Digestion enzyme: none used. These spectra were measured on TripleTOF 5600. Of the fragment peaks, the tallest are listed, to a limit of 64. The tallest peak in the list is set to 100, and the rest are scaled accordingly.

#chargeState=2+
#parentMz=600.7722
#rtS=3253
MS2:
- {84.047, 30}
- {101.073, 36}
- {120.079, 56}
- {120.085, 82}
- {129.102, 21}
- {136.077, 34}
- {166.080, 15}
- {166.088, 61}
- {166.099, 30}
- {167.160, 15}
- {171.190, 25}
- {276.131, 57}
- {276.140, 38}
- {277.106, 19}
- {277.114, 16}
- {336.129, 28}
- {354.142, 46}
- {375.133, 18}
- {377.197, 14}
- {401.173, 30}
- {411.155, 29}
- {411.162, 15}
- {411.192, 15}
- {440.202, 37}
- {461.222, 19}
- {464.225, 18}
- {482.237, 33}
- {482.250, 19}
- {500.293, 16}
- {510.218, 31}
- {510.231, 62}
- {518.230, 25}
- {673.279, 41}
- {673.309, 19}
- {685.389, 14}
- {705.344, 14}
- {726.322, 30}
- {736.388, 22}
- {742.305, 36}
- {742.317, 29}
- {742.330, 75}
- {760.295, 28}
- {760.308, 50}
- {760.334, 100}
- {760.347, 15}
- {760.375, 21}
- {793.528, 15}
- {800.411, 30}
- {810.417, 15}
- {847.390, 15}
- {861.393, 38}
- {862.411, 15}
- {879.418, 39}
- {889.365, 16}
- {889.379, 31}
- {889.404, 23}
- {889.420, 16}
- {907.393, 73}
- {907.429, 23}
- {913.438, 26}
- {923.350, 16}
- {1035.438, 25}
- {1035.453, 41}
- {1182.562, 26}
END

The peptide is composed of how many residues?
A total of 10 residues.

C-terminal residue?
Residue: phenylalanine (F).

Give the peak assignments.
| m/z | ion |
|---|---|
| 166.088 | y1 |
| 847.390 | y7 |
| 354.142 | b3 |
| 411.162 | b4 |
| 510.231 | b5 |
| 760.334 | b7 |
| 907.393 | b8 |
| 1035.453 | b9 |
| 518.230 | b9^2 |
| 276.131 | y2-H2O |
| 277.114 | y2-NH3 |
| 336.129 | b3-H2O |
| 742.317 | b7-H2O |
| 889.379 | b8-H2O |
| 482.237 | a5 |
| 84.047 | Imm-E-H2O |
| 101.073 | Imm-Q |
| 120.079 | Imm-F |
| 136.077 | Imm-Y |

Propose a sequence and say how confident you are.
SEHGVYSFQF
Assignment confidence: 0.99

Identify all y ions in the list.
y1 and y7.

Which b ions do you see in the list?
b3, b4, b5, b7, b8 and b9.

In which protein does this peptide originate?
RNA-binding motif, single-stranded-interacting protein 2 (RBMS2, Q15434), residues 396 to 405.